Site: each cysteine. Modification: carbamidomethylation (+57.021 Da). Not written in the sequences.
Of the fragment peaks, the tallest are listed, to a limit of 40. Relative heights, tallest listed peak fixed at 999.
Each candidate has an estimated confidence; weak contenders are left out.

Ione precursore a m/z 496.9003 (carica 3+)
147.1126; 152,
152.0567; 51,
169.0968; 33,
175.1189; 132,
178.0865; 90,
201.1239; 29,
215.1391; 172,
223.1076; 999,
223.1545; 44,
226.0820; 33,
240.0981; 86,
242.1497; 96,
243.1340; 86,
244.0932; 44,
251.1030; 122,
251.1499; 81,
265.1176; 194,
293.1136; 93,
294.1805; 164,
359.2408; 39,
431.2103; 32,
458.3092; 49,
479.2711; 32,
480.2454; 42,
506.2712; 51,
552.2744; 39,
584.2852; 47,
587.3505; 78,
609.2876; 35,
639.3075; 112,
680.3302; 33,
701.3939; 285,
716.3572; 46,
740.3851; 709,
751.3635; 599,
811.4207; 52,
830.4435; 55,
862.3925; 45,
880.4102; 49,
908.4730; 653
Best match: SYADGSPAPHSFPR
Match confidence: confident, 99%
Molecular formula: C66H93N19O21 | Theoretical neutral mass: 1487.6793 Da | Precursor error: -0.2 ppm | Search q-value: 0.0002 | Protein's organism: Caenorhabditis elegans
Identified fragments:
147.1126; 152 "unknown",
152.0567; 51 "unknown",
169.0968; 33 "int PA",
175.1189; 132 "y1",
178.0865; 90 "unknown",
201.1239; 29 "unknown",
215.1391; 172 "unknown",
223.1076; 999 "a2",
223.1545; 44 "unknown",
226.0820; 33 "unknown",
240.0981; 86 "unknown",
242.1497; 96 "unknown",
243.1340; 86 "unknown",
244.0932; 44 "int ADG",
251.1030; 122 "b2",
251.1499; 81 "unknown",
265.1176; 194 "unknown",
293.1136; 93 "unknown",
294.1805; 164 "unknown",
359.2408; 39 "unknown",
431.2103; 32 "unknown",
458.3092; 49 "unknown",
479.2711; 32 "unknown",
480.2454; 42 "unknown",
506.2712; 51 "y4",
552.2744; 39 "unknown",
584.2852; 47 "y11++",
587.3505; 78 "unknown",
609.2876; 35 "unknown",
639.3075; 112 "unknown",
680.3302; 33 "unknown",
701.3939; 285 "unknown",
716.3572; 46 "unknown",
740.3851; 709 "y6",
751.3635; 599 "unknown",
811.4207; 52 "y7",
830.4435; 55 "unknown",
862.3925; 45 "unknown",
880.4102; 49 "unknown",
908.4730; 653 "y8"

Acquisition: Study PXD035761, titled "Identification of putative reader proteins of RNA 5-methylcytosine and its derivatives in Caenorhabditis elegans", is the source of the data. The sample analysed here came from Caenorhabditis elegans. The digestion used trypsin. Instrument | Q Exactive. Processing: isotope clusters collapsed and converted to charge 1; other peaks left as measured.